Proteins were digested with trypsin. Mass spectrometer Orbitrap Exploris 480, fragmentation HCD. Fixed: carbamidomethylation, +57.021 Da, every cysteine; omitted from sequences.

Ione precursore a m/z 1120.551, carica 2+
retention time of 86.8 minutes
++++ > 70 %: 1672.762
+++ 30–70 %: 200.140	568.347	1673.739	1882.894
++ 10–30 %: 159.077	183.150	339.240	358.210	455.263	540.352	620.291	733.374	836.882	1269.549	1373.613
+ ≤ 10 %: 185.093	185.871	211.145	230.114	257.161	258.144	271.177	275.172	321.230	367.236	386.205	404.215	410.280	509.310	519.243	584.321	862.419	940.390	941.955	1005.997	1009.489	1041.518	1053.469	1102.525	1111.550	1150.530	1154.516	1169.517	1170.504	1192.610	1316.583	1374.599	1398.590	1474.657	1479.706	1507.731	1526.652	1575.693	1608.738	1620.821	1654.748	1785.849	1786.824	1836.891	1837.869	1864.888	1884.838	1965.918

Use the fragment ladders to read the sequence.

Precursor record: m/z 1120.551 | charge 2+ | neutral mass 2239.087 Da.

Here is the y series, read from the C-terminus and starting from water plus a proton (19.018):
y2 275.172: +256.154 = perhaps K + Q (order unknown)
y3 404.215: +129.043 = E
y4 519.243: +115.028 = D
y5 620.291: +101.048 = T
y6 733.374: +113.083 = L/I
y7 862.419: +129.045 = E
y8 1009.489: +147.070 = F
y9 1169.517: +160.028 = C(+57.02)
y10 1316.583: +147.066 = F
y11 1373.613: +57.030 = G
y12 1474.657: +101.044 = T
y13 1575.693: +101.036 = T
y14 1672.762: +97.069 = P
y15 1785.849: +113.087 = L/I
y16 1882.894: +97.045 = P
The whole peptide (MH+) lies 357.20 above the last y ion, matching a gap of unknown composition

From the N-terminus, the b series, with one proton (1.007) as its origin:
b2 159.077: +158.070 = perhaps A + S, or G + T (order unknown)
b3 230.114: +71.037 = A
b4 358.210: +128.096 = K
b5 455.263: +97.053 = P
b6 568.347: +113.084 = L/I
b(n) 1507.731: +939.384 = a gap of unknown composition
b(n) 1620.821: +113.090 = L/I
b(n) 1836.891: +216.070 = perhaps D + T, or E + S (order unknown)
b(n) 1965.918: +129.027 = E
From: last b ion; to: whole peptide (MH+ - H2O); difference: 256.17 = perhaps K + Q (order unknown)

What the steps support is {158.070}AKPLPTTGFCFELTDE{256.154}; they leave the rest open. L is written for L/I.

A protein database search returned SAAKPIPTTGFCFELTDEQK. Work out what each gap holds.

The gap of 158.070 is SA, calculated 158.069.
The gap of 256.154 is QK, calculated 256.154.
Its calculated mass is 2239.083 Da, and the precursor gives 2239.087.

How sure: 0.99
Annotated peaks: 1672.762 = y14 | 1882.894 = y16 | 200.140 = int. AK | 568.347 = b6 | 836.882 = y14^2+ | 455.263 = b5 | 339.240 = int. KPI | 159.077 = b2 | 620.291 = y5 | 1373.613 = y11 | 733.374 = y6 | 358.210 = b4 | 183.150 = int. PI-CO | 540.352 = a6 | 1474.657 = y12 | 230.114 = b3 | 1654.748 = y14-H2O | 1169.517 = y9 | 1005.997 = y17^2+ | 519.243 = y4 | 258.144 = y2-NH3 | 211.145 = int. PI | 862.419 = y7 | 275.172 = y2 | 1785.849 = y15 | 386.205 = y3-H2O | 1009.489 = y8 | 1575.693 = y13 | 1864.888 = y16-H2O | 257.161 = y2-H2O | 404.215 = y3 | 1507.731 = b14 | 1836.891 = b17 | 1620.821 = b15 | 1316.583 = y10 | 410.280 = int. AKPI | 941.955 = y16^2+ | 1965.918 = b18 | 271.177 = int. AAK | 1041.518 = y18^2+ | 1111.550 = parent-H2O^2+